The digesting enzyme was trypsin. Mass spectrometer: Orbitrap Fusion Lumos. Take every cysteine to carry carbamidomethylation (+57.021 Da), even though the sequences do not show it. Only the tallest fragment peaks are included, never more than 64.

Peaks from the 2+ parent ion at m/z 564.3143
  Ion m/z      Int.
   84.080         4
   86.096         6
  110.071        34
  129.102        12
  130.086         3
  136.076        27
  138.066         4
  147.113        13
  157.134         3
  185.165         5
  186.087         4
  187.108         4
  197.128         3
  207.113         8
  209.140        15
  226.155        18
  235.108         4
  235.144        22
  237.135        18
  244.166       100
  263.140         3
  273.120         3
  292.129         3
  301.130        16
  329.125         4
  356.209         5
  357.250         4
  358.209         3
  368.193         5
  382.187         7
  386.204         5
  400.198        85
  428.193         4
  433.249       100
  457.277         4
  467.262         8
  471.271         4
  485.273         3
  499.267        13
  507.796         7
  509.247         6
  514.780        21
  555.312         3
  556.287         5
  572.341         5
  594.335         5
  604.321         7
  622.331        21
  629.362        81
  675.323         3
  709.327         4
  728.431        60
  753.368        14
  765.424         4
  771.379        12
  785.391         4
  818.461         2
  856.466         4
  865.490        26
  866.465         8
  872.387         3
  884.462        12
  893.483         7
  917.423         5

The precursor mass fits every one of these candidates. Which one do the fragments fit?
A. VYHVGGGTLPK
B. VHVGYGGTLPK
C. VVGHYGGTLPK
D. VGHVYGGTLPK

Answer: A
Matched b and y ions by option: 15 for A, 9 for B, 8 for C and 8 for D.

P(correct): 0.99
Ion assignments:
y1: 147.113
y2: 244.166
y3: 357.250
y6: 572.341
y7: 629.362
y8: 728.431
y9: 865.490
y9++: 433.249
y10++: 514.780
b2: 263.140
b3: 400.198
b4: 499.267
b5: 556.287
b8: 771.379
b9: 884.462
y1-H2O: 129.102
y1-NH3: 130.086
y2-H2O: 226.155
y8-NH3++: 356.209
b3-H2O: 382.187
b8-H2O: 753.368
a2: 235.144
a4: 471.271
a9: 856.466
precursor-H2O++: 555.312
int. HV-CO: 209.140
int. HV: 237.135
int. GGGT: 273.120
int. YH: 301.130
imm. K-NH3: 84.080
imm. L/I: 86.096
imm. H: 110.071
imm. Y: 136.076